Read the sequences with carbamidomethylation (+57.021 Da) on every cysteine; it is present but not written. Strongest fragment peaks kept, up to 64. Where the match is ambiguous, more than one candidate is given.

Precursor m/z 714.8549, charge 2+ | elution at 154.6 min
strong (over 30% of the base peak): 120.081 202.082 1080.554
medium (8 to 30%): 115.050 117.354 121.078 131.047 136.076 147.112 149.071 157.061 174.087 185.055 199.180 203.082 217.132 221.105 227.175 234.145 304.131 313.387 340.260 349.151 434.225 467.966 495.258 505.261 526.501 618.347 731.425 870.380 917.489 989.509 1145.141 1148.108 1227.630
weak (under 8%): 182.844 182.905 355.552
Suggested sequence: SNFYDALLAAESK, probability 99%
Formula: C64H97N15O22; Bond coverage: 9 of 12; Protein match: Ribonuclease (LOC112289602, A9TJW2); Protein's organism: Physcomitrium patens; Precursor neutral mass: 1427.695 Da
Interpreted peaks: 147.112 is y1 | 234.145 is y2 | 434.225 is y4 | 505.261 is y5 | 618.347 is y6 | 731.425 is y7 | 917.489 is y9 | 1080.554 is y10 | 1227.630 is y11 | 202.082 is b2 | 349.151 is b3 | 185.055 is b2-NH3 | 174.087 is a2 | 199.180 is internal LL-CO | 227.175 is internal LL | 120.081 is Imm-F | 136.076 is Imm-Y

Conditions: This one is from Physcomitrium patens. Sample details: material: protonema; treatment: low light; mixed genotypes: wild type background (plastid roGFP2 sensor line) and gr1 knockout. The proteins had been digested by trypsin. Recorded with HCD fragmentation (instrument: Q Exactive).